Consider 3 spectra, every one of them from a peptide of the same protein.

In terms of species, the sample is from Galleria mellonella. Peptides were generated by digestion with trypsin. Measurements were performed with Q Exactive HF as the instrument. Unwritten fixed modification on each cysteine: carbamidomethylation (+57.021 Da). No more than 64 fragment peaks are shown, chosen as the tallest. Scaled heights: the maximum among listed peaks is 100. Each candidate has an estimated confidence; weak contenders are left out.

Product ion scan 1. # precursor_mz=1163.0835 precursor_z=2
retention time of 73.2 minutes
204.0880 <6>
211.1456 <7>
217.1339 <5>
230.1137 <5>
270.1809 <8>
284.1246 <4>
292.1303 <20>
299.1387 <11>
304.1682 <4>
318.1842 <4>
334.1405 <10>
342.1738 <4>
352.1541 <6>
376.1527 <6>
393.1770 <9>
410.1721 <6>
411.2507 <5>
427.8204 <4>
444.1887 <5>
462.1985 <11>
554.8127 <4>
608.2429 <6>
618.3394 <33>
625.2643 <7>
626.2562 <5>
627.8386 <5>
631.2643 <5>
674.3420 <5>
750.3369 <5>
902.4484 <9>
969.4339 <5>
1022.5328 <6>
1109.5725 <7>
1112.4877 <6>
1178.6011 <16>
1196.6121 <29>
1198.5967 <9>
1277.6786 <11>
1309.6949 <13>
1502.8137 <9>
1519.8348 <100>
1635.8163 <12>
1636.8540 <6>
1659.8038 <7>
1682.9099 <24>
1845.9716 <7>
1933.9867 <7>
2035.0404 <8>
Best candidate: YQTSYYPLLSSYQLPFAQR (very strong)
Explained peaks:
204.0880 <6> = none
211.1456 <7> = internal PL
217.1339 <5> = none
230.1137 <5> = internal QT
270.1809 <8> = none
284.1246 <4> = none
292.1303 <20> = b2
299.1387 <11> = none
304.1682 <4> = none
318.1842 <4> = none
334.1405 <10> = internal TSY-H2O
342.1738 <4> = none
352.1541 <6> = internal TSY
376.1527 <6> = b3-NH3
393.1770 <9> = b3
410.1721 <6> = none
411.2507 <5> = none
427.8204 <4> = none
444.1887 <5> = none
462.1985 <11> = b4-H2O
554.8127 <4> = none
608.2429 <6> = none
618.3394 <33> = y5
625.2643 <7> = b5-H2O
626.2562 <5> = b5-NH3
627.8386 <5> = none
631.2643 <5> = none
674.3420 <5> = none
750.3369 <5> = none
902.4484 <9> = none
969.4339 <5> = none
1022.5328 <6> = y8
1109.5725 <7> = y9
1112.4877 <6> = none
1178.6011 <16> = y10-H2O
1196.6121 <29> = y10
1198.5967 <9> = b10-H2O
1277.6786 <11> = none
1309.6949 <13> = y11
1502.8137 <9> = y13-NH3
1519.8348 <100> = y13
1635.8163 <12> = none
1636.8540 <6> = none
1659.8038 <7> = none
1682.9099 <24> = y14
1845.9716 <7> = y15
1933.9867 <7> = none
2035.0404 <8> = none

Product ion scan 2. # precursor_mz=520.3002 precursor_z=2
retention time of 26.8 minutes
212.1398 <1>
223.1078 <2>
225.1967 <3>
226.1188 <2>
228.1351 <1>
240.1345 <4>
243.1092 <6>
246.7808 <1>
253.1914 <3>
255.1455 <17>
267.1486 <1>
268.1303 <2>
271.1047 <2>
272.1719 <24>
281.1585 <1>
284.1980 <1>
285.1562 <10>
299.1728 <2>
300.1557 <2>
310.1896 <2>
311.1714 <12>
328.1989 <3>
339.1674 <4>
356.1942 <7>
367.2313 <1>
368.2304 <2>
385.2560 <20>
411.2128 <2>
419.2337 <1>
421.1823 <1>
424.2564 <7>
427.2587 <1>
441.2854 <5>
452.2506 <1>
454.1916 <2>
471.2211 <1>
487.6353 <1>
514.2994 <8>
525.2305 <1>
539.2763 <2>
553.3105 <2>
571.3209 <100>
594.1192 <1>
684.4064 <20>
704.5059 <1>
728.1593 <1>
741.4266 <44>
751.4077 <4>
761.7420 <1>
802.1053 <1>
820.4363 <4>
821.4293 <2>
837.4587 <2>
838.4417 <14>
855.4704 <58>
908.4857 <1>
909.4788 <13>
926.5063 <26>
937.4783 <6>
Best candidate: LANGLGEIPR (very strong)
Explained peaks:
212.1398 <1> = none
223.1078 <2> = none
225.1967 <3> = none
226.1188 <2> = none
228.1351 <1> = internal GLG
240.1345 <4> = none
243.1092 <6> = internal ANG
246.7808 <1> = none
253.1914 <3> = none
255.1455 <17> = y2-NH3
267.1486 <1> = none
268.1303 <2> = none
271.1047 <2> = none
272.1719 <24> = y2
281.1585 <1> = b3-H2O
284.1980 <1> = none
285.1562 <10> = internal NGL
299.1728 <2> = b3
300.1557 <2> = internal LGE
310.1896 <2> = none
311.1714 <12> = none
328.1989 <3> = a4
339.1674 <4> = b4-NH3
356.1942 <7> = b4
367.2313 <1> = none
368.2304 <2> = y3-NH3
385.2560 <20> = y3
411.2128 <2> = none
419.2337 <1> = y8-H2O++
421.1823 <1> = none
424.2564 <7> = none
427.2587 <1> = none
441.2854 <5> = none
452.2506 <1> = b5-NH3
454.1916 <2> = none
471.2211 <1> = none
487.6353 <1> = none
514.2994 <8> = y4
525.2305 <1> = none
539.2763 <2> = none
553.3105 <2> = y5-H2O
571.3209 <100> = y5
594.1192 <1> = none
684.4064 <20> = y6
704.5059 <1> = none
728.1593 <1> = none
741.4266 <44> = y7
751.4077 <4> = none
761.7420 <1> = none
802.1053 <1> = none
820.4363 <4> = none
821.4293 <2> = none
837.4587 <2> = y8-H2O
838.4417 <14> = y8-NH3
855.4704 <58> = y8
908.4857 <1> = none
909.4788 <13> = y9-NH3
926.5063 <26> = y9
937.4783 <6> = none

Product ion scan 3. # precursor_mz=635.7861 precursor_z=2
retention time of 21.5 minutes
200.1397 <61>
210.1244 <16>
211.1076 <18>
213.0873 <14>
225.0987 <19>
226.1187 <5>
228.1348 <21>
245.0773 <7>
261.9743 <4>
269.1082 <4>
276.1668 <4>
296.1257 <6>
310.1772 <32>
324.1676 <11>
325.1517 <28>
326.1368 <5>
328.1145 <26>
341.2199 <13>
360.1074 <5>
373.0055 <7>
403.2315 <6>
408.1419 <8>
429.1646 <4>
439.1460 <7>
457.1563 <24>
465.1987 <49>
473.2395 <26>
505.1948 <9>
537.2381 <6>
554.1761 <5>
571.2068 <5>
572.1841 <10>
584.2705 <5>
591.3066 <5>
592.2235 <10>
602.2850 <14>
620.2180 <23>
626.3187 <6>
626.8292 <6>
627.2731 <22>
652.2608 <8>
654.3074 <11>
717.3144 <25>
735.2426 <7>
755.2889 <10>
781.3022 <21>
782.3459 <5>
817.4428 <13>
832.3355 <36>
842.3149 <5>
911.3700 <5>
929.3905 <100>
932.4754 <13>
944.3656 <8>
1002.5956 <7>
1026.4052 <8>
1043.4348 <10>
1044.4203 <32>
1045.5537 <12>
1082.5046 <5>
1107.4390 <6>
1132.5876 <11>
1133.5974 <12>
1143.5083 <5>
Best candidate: QVNPDDEYYK (very strong)
Explained peaks:
200.1397 <61> = a2
210.1244 <16> = b2-H2O
211.1076 <18> = b2-NH3
213.0873 <14> = internal PD
225.0987 <19> = none
226.1187 <5> = none
228.1348 <21> = b2
245.0773 <7> = internal DE
261.9743 <4> = none
269.1082 <4> = none
276.1668 <4> = none
296.1257 <6> = none
310.1772 <32> = y2
324.1676 <11> = b3-H2O
325.1517 <28> = b3-NH3
326.1368 <5> = none
328.1145 <26> = internal PDD
341.2199 <13> = none
360.1074 <5> = internal DDE
373.0055 <7> = none
403.2315 <6> = none
408.1419 <8> = internal DEY
429.1646 <4> = none
439.1460 <7> = none
457.1563 <24> = internal PDDE
465.1987 <49> = y7++
473.2395 <26> = y3
505.1948 <9> = none
537.2381 <6> = none
554.1761 <5> = none
571.2068 <5> = internal DEYY
572.1841 <10> = none
584.2705 <5> = y4-H2O
591.3066 <5> = none
592.2235 <10> = none
602.2850 <14> = y4
620.2180 <23> = internal PDDEY
626.3187 <6> = none
626.8292 <6> = none
627.2731 <22> = precursor-NH3++
652.2608 <8> = b6-NH3
654.3074 <11> = none
717.3144 <25> = y5
735.2426 <7> = none
755.2889 <10> = none
781.3022 <21> = b7-NH3
782.3459 <5> = none
817.4428 <13> = none
832.3355 <36> = y6
842.3149 <5> = none
911.3700 <5> = none
929.3905 <100> = y7
932.4754 <13> = none
944.3656 <8> = b8-NH3
1002.5956 <7> = none
1026.4052 <8> = y8-NH3
1043.4348 <10> = y8
1044.4203 <32> = none
1045.5537 <12> = none
1082.5046 <5> = none
1107.4390 <6> = b9-NH3
1132.5876 <11> = none
1133.5974 <12> = none
1143.5083 <5> = none

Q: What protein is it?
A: Arylphorin (LOC113516268, Q24995).

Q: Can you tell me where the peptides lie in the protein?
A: QVNPDDEYYK (50-59), LANGLGEIPR (282-291), YQTSYYPLLSSYQLPFAQR (298-316).

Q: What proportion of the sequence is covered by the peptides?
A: Out of 702 residues, 39; that is 6%.